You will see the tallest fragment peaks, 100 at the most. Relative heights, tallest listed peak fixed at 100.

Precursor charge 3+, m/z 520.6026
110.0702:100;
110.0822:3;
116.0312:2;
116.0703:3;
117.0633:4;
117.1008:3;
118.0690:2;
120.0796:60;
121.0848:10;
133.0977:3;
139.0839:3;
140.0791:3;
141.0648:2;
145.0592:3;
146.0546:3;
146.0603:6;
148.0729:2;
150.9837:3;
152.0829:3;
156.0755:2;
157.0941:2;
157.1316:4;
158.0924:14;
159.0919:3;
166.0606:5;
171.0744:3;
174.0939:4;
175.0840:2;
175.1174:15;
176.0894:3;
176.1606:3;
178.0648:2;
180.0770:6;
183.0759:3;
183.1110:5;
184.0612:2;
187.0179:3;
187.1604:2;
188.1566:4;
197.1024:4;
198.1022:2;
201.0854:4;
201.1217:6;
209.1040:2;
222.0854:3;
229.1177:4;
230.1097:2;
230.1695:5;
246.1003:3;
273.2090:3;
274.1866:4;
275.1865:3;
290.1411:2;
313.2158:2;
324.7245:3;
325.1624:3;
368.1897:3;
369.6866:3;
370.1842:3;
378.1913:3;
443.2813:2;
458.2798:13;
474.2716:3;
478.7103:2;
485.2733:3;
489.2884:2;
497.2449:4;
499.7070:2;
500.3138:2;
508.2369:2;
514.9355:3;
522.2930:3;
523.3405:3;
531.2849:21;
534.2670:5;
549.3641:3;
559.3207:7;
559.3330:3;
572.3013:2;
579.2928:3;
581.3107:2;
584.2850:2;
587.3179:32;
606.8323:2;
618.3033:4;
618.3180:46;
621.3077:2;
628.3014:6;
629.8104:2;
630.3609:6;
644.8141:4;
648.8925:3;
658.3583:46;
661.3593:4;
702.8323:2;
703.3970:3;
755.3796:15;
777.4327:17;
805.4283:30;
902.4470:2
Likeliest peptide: [TMT6plex]-LDEAFHSGAEVR (0.99)
Mods: a TMT 6/10/11-plex tag on the N-terminus
Formula: C65[13C]4H107N18[15N]O22
Explained intensity: 68%
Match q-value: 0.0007
From protein: YTH domain-containing protein (HaLaN_23483, A0A6A0A1L3)
Location: 92-103
Measured neutral mass: 1558.786 Da
Order taken from the database: L1-D2
Marked peaks: immonium H = 110.0702; immonium F = 120.0796; immonium F M+1 = 121.0848; int SG = 145.0592; y1-17 = 158.0924; y1 = 175.1174; int EA-18 = 183.0759; int EA = 201.0854; int EV-28 = 201.1217; int EV = 229.1177; tag ion = 230.1695; y2 = 274.1866; y7^2+ = 378.1913; b2 = 458.2798; y4 = 474.2716; p-17^3+ = 514.9355; y5 = 531.2849; a3 = 559.3330; b9^2+ = 579.2928; b3 = 587.3179; y6 = 618.3180; a4 = 630.3609; b4 = 658.3583; y7 = 755.3796; a5 = 777.4327; b5 = 805.4283; y8 = 902.4470

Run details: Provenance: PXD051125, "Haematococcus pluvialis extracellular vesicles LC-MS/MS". The protein sample was treated with trypsin for digestion.